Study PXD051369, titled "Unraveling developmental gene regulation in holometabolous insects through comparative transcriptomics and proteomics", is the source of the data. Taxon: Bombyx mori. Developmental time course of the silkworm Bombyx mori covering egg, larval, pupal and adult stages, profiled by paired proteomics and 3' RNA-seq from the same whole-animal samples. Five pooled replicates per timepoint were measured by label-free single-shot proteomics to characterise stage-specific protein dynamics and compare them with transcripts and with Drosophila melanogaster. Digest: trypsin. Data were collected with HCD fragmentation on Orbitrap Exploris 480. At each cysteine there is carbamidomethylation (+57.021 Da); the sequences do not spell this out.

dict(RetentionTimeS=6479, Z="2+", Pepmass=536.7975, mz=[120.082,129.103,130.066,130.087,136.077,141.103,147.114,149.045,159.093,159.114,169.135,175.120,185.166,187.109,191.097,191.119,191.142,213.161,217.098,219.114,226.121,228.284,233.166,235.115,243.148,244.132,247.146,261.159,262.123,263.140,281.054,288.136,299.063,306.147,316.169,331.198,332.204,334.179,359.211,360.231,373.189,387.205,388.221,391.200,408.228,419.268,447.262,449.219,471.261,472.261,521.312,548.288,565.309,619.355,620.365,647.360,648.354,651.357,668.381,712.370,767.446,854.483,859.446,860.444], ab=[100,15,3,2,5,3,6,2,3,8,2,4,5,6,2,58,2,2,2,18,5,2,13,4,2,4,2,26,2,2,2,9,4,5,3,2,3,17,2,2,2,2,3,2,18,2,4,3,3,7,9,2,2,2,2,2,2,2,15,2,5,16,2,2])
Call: AFSVFLFNK (near certain, 99%)
Modifications: none | Molecular formula: C54H77N11O12 | Calculated mass: 1071.5753 Da | Error: +4.8 ppm | Matched intensity: 76% | Neutral mass: 1071.580 Da | Order taken from the database: A1-F2
Matched peaks:
ion	m/z
imm F	120.082
y1-18	129.103
y1-17	130.087
y1	147.114
SV-28 internal	159.114
SV internal	187.109
a2	191.119
b2	219.114
y2-18	243.148
y2-17	244.132
VF internal	247.146
y2	261.159
b3-18	288.136
b3	306.147
FSV-18 internal	316.169
FSV internal	334.179
VFL internal	360.231
b4-18	387.205
y3-17	391.200
y3	408.228
SVFL internal	447.262
y4	521.312
b6-18	647.360
y5-17	651.357
y5	668.381
y6	767.446
y7	854.483